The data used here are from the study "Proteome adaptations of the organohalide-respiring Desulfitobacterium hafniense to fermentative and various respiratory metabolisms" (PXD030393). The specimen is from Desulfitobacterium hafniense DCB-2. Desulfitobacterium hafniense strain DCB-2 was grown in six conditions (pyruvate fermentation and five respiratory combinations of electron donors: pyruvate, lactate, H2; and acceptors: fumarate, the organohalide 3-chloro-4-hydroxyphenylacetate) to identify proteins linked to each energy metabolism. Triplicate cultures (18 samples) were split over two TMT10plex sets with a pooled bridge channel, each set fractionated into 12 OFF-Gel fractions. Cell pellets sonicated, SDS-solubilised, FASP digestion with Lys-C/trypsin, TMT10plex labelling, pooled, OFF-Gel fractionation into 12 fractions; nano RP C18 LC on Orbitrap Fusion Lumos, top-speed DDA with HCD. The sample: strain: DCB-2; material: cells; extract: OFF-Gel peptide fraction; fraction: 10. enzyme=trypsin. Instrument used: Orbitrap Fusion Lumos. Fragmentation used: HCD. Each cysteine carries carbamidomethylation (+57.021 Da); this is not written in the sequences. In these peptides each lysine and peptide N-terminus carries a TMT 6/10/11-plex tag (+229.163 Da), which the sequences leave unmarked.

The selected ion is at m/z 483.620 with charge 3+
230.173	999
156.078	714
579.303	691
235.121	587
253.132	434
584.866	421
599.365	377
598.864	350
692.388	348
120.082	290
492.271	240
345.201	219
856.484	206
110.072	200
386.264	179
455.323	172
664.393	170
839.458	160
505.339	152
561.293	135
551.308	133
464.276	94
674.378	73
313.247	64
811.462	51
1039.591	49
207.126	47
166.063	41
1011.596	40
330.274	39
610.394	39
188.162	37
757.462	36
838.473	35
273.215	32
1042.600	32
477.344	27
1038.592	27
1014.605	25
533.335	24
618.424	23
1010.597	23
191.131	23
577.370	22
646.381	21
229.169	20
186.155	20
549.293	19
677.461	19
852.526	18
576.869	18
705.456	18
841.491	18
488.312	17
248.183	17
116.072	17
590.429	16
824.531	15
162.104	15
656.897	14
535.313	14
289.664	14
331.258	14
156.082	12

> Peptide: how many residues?
8 residues.

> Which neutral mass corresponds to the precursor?
The neutral mass is 1447.838 Da, from (m/z − 1.00728) × 3.

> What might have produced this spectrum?
DFSIFKPH, 99%

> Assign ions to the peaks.
110.072 H immonium
120.082 F immonium
156.078 y1
230.173 intact tag
235.121 y2-H2O
253.132 y2
345.201 b1
455.323 int KP
464.276 a2
477.344 int FK-CO
492.271 b2
505.339 int FK
551.308 a3
561.293 b3-H2O
579.303 b3
598.864 b6(2+)
599.365 b6(2+) 13C
610.394 y3
618.424 int IFK
664.393 a4
674.378 b4-H2O
692.388 b4
705.456 int SIFK
757.462 y4
811.462 a5
839.458 b5

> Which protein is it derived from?
Metal-dependent carboxypeptidase (Dhaf_2889, B8FXJ3), residues 126 to 133.

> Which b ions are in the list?
b1, b2, b3, b4, b5 and b6.